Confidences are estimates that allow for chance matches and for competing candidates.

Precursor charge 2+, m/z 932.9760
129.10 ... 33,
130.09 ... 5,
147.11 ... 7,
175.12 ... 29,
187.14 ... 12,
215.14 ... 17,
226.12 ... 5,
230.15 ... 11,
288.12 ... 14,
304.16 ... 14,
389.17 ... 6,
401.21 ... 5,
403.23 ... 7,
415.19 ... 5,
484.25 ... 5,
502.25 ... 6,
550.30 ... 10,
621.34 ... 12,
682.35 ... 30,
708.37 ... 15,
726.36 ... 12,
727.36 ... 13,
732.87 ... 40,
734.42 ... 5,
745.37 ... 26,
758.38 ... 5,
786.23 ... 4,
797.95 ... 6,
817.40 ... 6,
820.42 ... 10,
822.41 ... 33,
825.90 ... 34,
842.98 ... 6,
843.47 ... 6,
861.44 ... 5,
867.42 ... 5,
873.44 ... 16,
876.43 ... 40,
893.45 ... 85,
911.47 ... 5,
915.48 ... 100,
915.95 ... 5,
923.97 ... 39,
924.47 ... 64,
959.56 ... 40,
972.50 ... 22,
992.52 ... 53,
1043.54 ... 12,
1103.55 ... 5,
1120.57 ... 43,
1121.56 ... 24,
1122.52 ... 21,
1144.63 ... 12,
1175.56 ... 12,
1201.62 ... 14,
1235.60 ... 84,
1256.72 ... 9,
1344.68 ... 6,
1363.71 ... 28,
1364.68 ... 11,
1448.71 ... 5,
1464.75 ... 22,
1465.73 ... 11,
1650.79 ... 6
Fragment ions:
893.45: y8
1235.60: y11
924.47: precursor-NH3++
992.52: y9
1120.57: y10
876.43: y16++
732.87: y13++
923.97: precursor-H2O++
825.90: y15++
822.41: y7
682.35: y12++
175.12: y1
1363.71: y12
745.37: b7
1464.75: y13
972.50: b9
215.14: b2
873.44: b8
708.37: y6
304.16: y2
288.12: int TGE
727.36: b7-H2O
187.14: a2
1043.54: b10
621.34: y5
230.15: int TK
550.30: y4
403.23: y3
1650.79: y15
817.40: y15-NH3++
389.17: int TGET
502.25: b5
1103.55: y10-NH3
484.25: b5-H2O
867.42: y16-H2O++
401.21: b4
Best hit: ITGETKDQVANSAFVER [almost certain, 99%]
Calculated mass: 1863.9327 Da | Precursor mass error: +2.6 ppm | Share of listed intensity explained: 69% | Backbone bonds with an ion: 15 of 16 | Taxon: Homo sapiens | Observed mass: 1863.937 Da | Stretches of unproven order: G3-E4

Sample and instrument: Origin (species): Homo sapiens. Conditions of this sample: strain: HCC1937; material: cells; extract: HLA class I bound peptides (immunoprecipitation); method: Q Exactive. Ions fragmented via HCD.